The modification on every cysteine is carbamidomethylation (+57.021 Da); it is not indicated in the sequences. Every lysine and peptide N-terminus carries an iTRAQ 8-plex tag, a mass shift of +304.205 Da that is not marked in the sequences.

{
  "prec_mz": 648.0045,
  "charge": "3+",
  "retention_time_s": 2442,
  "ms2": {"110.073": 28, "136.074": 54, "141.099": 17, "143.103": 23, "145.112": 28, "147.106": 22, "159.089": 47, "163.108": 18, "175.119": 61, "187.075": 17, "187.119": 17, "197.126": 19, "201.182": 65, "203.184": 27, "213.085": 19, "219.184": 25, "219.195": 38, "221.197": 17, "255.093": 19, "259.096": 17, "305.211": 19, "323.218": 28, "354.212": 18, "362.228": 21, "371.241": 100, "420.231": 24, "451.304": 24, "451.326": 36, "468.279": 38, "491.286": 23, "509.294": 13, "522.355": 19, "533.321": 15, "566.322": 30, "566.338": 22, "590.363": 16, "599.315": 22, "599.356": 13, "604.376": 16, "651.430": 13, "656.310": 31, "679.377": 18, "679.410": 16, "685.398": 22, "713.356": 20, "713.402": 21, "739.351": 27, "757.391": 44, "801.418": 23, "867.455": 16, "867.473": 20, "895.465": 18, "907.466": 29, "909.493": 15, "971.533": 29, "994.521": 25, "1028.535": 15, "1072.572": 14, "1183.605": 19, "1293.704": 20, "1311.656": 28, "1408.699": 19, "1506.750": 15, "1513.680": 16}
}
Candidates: {"YMGTITGISDLDPVR": "99%"}
Modified residues: only the fixed ones
Formula: C78[13C]7H140N21[15N]O27S
Calculated mass: 1941.0184 Da
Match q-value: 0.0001
Measured neutral mass: 1940.992 Da
Annotated peaks: 136.074 (immonium Y); 175.119 (y1+); 354.212 (y3-NH3+); 371.241 (y3+); 468.279 (b1+); 599.315 (b2+); 599.356 (y5+); 757.391 (b4+); 801.418 (y7+); 971.533 (b6+); 1028.535 (b7+); 1072.572 (y10+)

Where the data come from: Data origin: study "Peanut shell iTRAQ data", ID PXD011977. Source organism: Arachis hypogaea. Conditions of this sample: run type: fraction series; material: shell; extract: high-pH reversed-phase peptide fraction; itraq channels: mixed treatment conditions. Cleavage enzyme: trypsin. Instrument = TripleTOF 5600.